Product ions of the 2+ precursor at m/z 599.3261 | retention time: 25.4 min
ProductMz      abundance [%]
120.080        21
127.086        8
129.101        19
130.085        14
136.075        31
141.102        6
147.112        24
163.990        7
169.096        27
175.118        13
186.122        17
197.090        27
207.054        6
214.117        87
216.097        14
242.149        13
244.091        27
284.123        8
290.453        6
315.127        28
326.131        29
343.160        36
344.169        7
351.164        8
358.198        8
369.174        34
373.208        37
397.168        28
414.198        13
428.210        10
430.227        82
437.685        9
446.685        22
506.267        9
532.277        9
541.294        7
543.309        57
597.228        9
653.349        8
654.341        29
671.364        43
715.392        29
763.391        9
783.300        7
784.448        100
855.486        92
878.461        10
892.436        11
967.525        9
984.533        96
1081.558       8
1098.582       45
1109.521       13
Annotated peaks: y1-18 at 129.101; y1-17 at 130.085; y1 at 147.112; a2 at 186.122; b2-17 at 197.090; b2 at 214.117; int NE-28 at 216.097; int LQ at 242.149; int NE at 244.091; int GPE at 284.123; int NEA at 315.127; b3-17 at 326.131; b3 at 343.160; y3 at 373.208; b4-17 at 397.168; b4 at 414.198; int NEAL at 428.210; y4 at 430.227; y5 at 543.309; y6-18 at 653.349; y6-17 at 654.341; y6 at 671.364; y7 at 784.448; y8 at 855.486; y9 at 984.533; y10-17 at 1081.558; y10 at 1098.582
Hits:
* VNEALQLGPEK [99%]
PTMs: none; Monoisotopic mass: 1196.6401 Da; Mass error: -2.0 ppm

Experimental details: Digest: trypsin. Instrument: Orbitrap Exploris 480, HCD.